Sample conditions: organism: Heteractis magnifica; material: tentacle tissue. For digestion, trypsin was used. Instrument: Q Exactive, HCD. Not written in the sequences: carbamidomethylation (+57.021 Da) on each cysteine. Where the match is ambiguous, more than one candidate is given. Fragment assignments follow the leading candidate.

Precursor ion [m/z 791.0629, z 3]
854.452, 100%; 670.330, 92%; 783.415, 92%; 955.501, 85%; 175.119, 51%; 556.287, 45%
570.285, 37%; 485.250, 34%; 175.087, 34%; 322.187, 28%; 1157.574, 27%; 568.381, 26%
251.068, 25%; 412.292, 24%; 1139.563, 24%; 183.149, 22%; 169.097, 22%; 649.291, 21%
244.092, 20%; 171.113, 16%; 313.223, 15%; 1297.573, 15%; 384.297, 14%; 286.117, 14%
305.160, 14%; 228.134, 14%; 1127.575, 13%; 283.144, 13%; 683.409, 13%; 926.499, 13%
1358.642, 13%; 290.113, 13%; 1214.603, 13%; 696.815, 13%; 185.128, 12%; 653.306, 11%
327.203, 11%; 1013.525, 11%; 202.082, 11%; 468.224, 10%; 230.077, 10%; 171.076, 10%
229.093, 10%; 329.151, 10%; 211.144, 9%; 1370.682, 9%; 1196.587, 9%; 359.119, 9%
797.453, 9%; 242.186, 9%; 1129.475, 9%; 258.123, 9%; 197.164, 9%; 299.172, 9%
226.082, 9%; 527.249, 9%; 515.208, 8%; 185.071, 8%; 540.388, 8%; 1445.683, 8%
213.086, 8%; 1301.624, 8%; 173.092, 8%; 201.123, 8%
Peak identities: y1 = 175.119, y2 = 322.187, y3 = 485.250, y4 = 556.287, y5 = 670.330, y6 = 783.415, y7 = 854.452, y8 = 955.501, y9 = 1157.574, y11 = 1301.624, y12 = 1358.642, y13 = 1445.683, b2 = 242.186, b3 = 313.223, b4 = 412.292, b6 = 568.381, b7 = 683.409, b8 = 797.453, b9 = 926.499, b10 = 1013.525, b12 = 1127.575, b13 = 1214.603, y2-NH3 = 305.160, y3-NH3 = 468.224, y5-NH3 = 653.306, y9-H2O = 1139.563, y9-H2O 2+ = 570.285, b13-H2O = 1196.587, a4 = 384.297, a6 = 540.388, internal AV = 171.113, internal TA = 173.092, internal IA = 185.128, internal SGG = 202.082, internal NE-H2O = 226.082, internal LN = 228.134, internal DN = 230.077, internal NE = 244.092, internal SW[+15.9949] = 290.113, internal ALN = 299.172, internal AVGV = 327.203, internal DNE = 359.119
Candidates:
#1 KIAVGVDNESGGSW[+15.9949]TALNAYFR, 0.90
Theoretical neutral mass: 2370.1604 Da
Precursor error: +2.7 ppm
Share of listed intensity explained: 77%
Precursor neutral mass: 2370.167 Da